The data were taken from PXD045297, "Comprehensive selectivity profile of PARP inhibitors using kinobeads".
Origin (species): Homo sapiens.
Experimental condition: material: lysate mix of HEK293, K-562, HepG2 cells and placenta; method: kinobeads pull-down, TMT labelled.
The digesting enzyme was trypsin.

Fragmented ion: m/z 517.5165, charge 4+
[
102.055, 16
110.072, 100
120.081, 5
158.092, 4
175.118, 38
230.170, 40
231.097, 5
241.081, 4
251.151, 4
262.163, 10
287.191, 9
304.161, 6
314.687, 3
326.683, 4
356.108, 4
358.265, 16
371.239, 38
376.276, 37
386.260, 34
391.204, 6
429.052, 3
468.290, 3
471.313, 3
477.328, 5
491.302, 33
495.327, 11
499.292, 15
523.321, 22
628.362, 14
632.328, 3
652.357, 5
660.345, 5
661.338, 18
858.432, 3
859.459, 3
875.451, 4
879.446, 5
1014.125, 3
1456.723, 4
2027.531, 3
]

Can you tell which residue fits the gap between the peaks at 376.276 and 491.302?
The difference is 115.026, which corresponds to aspartate (D), residue mass 115.027.

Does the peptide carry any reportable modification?
Yes (a TMT 6/10/11-plex tag on the N-terminus and a TMT 6/10/11-plex tag on K14).

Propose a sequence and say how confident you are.
(+229.16)-GVHEEATEEDIHDK(+229.16) - firm

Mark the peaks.
102.055 = E immonium | 110.072 = H immonium | 230.170 = tag ion | 231.097 = int. TE | 251.151 = int. IH | 262.163 = b3^2+ | 287.191 = b1 | 314.687 = y3^2+ | 326.683 = b4^2+ | 358.265 = a2 | 376.276 = y1 | 386.260 = b2 | 391.204 = b5^2+ | 491.302 = y2 | 495.327 = a3 | 523.321 = b3 | 628.362 = y3 | 652.357 = b4